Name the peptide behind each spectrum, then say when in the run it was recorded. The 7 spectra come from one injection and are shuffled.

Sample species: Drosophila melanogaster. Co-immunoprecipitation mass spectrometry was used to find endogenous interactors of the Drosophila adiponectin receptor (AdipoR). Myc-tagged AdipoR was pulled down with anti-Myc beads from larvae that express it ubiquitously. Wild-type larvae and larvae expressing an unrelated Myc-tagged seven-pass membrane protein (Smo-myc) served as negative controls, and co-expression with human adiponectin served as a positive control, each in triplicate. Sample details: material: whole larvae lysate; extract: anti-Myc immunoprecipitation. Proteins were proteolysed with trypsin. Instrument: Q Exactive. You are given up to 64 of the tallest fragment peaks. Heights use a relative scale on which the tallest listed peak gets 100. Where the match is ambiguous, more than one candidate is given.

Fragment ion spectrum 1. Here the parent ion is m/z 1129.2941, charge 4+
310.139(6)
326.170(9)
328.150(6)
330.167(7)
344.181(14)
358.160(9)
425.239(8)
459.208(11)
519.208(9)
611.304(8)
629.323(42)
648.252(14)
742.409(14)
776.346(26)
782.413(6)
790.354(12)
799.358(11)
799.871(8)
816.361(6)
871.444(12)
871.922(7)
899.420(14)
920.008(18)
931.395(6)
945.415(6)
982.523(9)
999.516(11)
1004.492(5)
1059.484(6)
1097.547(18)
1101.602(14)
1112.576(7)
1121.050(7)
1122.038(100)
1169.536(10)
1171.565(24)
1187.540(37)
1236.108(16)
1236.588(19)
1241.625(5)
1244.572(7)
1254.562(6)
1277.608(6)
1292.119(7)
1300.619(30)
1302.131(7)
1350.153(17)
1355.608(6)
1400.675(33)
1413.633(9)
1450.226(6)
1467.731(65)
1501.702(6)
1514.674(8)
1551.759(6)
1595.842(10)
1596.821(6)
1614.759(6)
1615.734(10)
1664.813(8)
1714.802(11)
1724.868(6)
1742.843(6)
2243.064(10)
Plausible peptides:
1. IETVEEDDKQPETTVTVEEVPYEEEKPEEIQELPEEVR (confidence 99%)
Ion assignments:
310.139,internal-PET-H2O
326.170,b3-H2O
328.150,internal-PET
330.167,internal-ETV
344.181,b3
358.160,internal-VEE
425.239,b4-H2O
459.208,internal-ETVE
519.208,internal-PYEE
611.304,y5-H2O
629.323,y5
648.252,internal-PYEEE
742.409,y6
776.346,internal-PYEEEK
799.358,b14-H2O 2+
816.361,b7
871.444,y7
899.420,b16-H2O 2+
931.395,b8
999.516,y8
1059.484,b9
1112.576,y9
1122.038,y18 2+
1169.536,b10-H2O
1171.565,y19 2+
1187.540,b10
1236.108,y20 2+
1241.625,y10
1292.119,y21-NH3 2+
1300.619,y21 2+
1350.153,y22 2+
1400.675,y23 2+
1413.633,b12
1450.226,y24 2+
1467.731,y12
1514.674,b13
1595.842,y13
1615.734,b14
1714.802,b15
1724.868,y14
2243.064,y18
RT (min): 124.0

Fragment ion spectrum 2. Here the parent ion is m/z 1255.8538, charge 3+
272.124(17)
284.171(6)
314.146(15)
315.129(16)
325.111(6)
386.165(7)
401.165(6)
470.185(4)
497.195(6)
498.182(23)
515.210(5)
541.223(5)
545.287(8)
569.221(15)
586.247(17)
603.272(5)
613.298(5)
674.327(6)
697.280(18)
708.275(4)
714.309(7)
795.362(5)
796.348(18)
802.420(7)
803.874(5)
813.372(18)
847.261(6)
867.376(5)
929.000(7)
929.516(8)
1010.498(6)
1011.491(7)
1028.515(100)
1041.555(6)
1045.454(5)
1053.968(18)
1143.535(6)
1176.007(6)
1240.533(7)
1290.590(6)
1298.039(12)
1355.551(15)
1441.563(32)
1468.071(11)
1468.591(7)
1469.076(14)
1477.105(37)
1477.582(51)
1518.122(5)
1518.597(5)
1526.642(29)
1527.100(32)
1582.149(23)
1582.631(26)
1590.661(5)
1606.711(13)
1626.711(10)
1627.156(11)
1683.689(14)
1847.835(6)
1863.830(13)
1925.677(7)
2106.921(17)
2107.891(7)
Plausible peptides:
1. AEAENAQVAGDDDEEDGADQEGMQFDPEKEFNHK (confidence 99%)
Ion assignments:
272.124,b3
284.171,y2
314.146,internal-NAQ
315.129,internal-AEN
386.165,internal-AENA
401.165,b4
497.195,b5-H2O
498.182,b5-NH3
515.210,b5
545.287,y4
569.221,b6-NH3
586.247,b6
674.327,y5
697.280,b7-NH3
714.309,b7
795.362,b8-H2O
796.348,b8-NH3
802.420,y6
803.874,y13 2+
813.372,b8
867.376,b9-NH3
1010.498,y8-H2O
1011.491,y8-NH3
1028.515,y8
1045.454,y18-NH3 2+
1053.968,y18 2+
1143.535,y9
1176.007,y20 2+
1240.533,y21 2+
1290.590,y10
1298.039,y22 2+
1355.551,y23 2+
1441.563,y25 2+
1468.071,y26-H2O 2+
1468.591,y26-NH3 2+
1477.105,y26 2+
1518.122,y27-NH3 2+
1526.642,y27 2+
1582.149,y28-NH3 2+
1590.661,y28 2+
1606.711,y13
1863.830,y15
2106.921,y18
RT (min): 105.0

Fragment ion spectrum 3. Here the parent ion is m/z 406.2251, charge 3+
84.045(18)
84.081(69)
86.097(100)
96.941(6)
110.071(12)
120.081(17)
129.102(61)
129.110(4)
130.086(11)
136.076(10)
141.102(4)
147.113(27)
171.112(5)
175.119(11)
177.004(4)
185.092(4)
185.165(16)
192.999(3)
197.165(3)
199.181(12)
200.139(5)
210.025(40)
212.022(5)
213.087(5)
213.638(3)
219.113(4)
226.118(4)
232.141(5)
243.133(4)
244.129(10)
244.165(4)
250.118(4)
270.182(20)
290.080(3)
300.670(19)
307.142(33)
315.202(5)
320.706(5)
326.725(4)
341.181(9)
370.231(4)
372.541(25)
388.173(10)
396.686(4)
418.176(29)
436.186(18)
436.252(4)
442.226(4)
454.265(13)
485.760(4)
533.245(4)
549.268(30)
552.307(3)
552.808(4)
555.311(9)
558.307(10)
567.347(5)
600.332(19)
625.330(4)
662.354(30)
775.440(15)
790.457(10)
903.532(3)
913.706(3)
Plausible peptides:
1. TPDKILIEC(+57.02)K (confidence 99%)
Ion assignments:
84.045,imm. E-H2O
84.081,imm. K-NH3
86.097,imm. L/I
129.102,y1-H2O
130.086,y1-NH3
147.113,y1
171.112,a2
307.142,y2
341.181,internal-PDK
372.541,y9 3+
418.176,y3-H2O
436.186,y3
442.226,b4
454.265,internal-PDKI
549.268,y4
555.311,b5
558.307,y9 2+
567.347,internal-PDKIL
662.354,y5
775.440,y6
903.532,y7
RT (min): 64.5

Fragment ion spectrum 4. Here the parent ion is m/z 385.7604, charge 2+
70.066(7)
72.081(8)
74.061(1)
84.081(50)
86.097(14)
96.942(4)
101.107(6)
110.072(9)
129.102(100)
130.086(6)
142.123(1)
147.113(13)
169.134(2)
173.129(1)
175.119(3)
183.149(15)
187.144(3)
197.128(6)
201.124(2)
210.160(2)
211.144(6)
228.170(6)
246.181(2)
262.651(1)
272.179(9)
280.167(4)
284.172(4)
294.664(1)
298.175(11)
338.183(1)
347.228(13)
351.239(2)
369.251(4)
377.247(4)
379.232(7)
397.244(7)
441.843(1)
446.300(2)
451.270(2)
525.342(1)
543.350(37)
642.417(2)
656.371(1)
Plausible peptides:
1. KVPVTVK (confidence 99%)
Ion assignments:
70.066,imm. P
72.081,imm. V
74.061,imm. T
84.081,imm. K-NH3
101.107,a1
129.102,y1-H2O
130.086,y1-NH3
147.113,y1
210.160,b2-H2O
211.144,b2-NH3
228.170,b2
246.181,y2
272.179,y5 2+
280.167,internal-PVT-H2O
298.175,internal-PVT
347.228,y3
377.247,p-NH3 2+
397.244,internal-VPVT
446.300,y4
525.342,b5
543.350,y5
642.417,y6
RT (min): 25.4

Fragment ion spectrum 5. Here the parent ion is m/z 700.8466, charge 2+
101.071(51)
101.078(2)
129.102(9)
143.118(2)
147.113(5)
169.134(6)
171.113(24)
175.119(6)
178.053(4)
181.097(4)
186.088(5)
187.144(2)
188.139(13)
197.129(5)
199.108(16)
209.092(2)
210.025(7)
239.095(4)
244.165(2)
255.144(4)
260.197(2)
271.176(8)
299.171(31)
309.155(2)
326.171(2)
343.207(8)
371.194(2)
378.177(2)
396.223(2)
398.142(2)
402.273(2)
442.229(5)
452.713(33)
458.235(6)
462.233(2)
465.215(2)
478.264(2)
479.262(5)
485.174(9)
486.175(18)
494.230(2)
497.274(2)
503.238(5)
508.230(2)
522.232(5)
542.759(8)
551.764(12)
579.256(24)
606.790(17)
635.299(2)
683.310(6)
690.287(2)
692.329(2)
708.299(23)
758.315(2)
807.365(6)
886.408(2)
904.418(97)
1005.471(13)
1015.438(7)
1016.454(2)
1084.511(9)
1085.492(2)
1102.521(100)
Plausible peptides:
1. LGQPTPVEGGSC(+57.02)AK (confidence 99%)
Ion assignments:
101.071,imm. Q
129.102,y1-H2O
143.118,a2
147.113,y1
169.134,internal-PV-CO
171.113,b2
181.097,internal-PT-H2O
186.088,internal-GQ
197.129,internal-PV
199.108,internal-PT
271.176,a3
299.171,b3
326.171,internal-PVE
378.177,y3
396.223,b4
452.713,y9 2+
465.215,y4
479.262,b5-H2O
494.230,y10-H2O 2+
497.274,b5
503.238,y10 2+
522.232,y5
542.759,y11-H2O 2+
551.764,y11 2+
579.256,y6
606.790,y12-H2O 2+
635.299,y13-H2O 2+
690.287,y7-H2O
692.329,p-NH3 2+
708.299,y7
807.365,y8
886.408,y9-H2O
904.418,y9
1005.471,y10
1084.511,y11-H2O
1085.492,y11-NH3
1102.521,y11
RT (min): 47.7

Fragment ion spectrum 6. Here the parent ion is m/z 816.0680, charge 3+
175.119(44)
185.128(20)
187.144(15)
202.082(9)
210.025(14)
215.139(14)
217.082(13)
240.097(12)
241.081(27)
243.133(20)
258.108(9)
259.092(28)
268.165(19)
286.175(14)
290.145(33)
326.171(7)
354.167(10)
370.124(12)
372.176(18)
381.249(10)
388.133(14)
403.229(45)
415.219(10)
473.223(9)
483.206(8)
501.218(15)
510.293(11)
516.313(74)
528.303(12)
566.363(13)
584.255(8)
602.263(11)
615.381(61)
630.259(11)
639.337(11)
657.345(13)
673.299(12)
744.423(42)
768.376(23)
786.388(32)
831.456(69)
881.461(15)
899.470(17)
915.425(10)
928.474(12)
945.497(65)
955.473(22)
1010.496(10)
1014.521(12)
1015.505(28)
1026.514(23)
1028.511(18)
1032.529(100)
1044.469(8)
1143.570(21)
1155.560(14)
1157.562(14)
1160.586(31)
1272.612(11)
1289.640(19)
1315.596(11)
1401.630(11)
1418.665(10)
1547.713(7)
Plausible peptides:
1. IATLEEELEEEQSNSEVLLDR (confidence 99%)
Ion assignments:
175.119,y1
185.128,b2
187.144,internal-TL-CO
202.082,internal-SN
215.139,internal-TL
217.082,internal-SE
240.097,internal-EQ-H2O
241.081,internal-EE-H2O
243.133,internal-LE
258.108,internal-EQ
259.092,internal-EE
268.165,b3-H2O
286.175,b3
290.145,y2
354.167,internal-LEE-H2O
370.124,internal-EEE-H2O
372.176,internal-LEE
381.249,b4-H2O
388.133,internal-EEE
403.229,y3
415.219,internal-ATLE
473.223,internal-TLEE
501.218,internal-LEEE
510.293,b5-H2O
516.313,y4
528.303,b5
615.381,y5
639.337,b6-H2O
657.345,b6
744.423,y6
768.376,b7-H2O
786.388,b7
831.456,y7
881.461,b8-H2O
899.470,b8
928.474,y8-NH3
945.497,y8
1010.496,b9-H2O
1014.521,y9-H2O
1015.505,y9-NH3
1028.511,b9
1032.529,y9
1143.570,y10-NH3
1157.562,b10
1160.586,y10
1272.612,y11-NH3
1289.640,y11
1418.665,y12
1547.713,y13
RT (min): 134.5

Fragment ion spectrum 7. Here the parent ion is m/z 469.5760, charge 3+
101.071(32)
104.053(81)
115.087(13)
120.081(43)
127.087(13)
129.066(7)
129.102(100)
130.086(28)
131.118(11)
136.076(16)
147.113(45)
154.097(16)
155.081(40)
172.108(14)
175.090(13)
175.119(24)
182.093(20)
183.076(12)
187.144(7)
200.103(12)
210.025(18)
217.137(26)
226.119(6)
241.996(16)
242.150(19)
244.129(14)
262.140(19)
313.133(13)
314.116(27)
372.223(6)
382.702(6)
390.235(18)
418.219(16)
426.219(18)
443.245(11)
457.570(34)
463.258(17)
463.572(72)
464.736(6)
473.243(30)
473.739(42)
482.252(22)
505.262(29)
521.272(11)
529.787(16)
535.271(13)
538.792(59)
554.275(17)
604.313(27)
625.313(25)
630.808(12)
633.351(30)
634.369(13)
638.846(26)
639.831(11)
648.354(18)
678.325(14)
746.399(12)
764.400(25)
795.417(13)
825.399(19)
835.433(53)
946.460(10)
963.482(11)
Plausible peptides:
1. QAMLQAMKDKDK (confidence 99%)
Ion assignments:
101.071,a1
104.053,imm. M
129.102,y1-H2O
130.086,y1-NH3
147.113,y1
172.108,a2
182.093,b2-H2O
183.076,b2-NH3
200.103,b2
242.150,internal-LQ
244.129,y2-H2O
262.140,y2
313.133,b3-H2O
314.116,b3-NH3
372.223,y3-H2O
382.702,y6 2+
390.235,y3
418.219,y7 2+
426.219,b4-H2O
463.572,p-H2O 3+
473.243,y8-H2O 2+
473.739,y8-NH3 2+
482.252,y8 2+
505.262,y4
529.787,y9-H2O 2+
538.792,y9 2+
554.275,b5-H2O
604.313,y10 2+
625.313,b6-H2O
630.808,b11 2+
633.351,y5
639.831,y11 2+
764.400,y6
835.433,y7
946.460,y8-NH3
RT (min): 58.7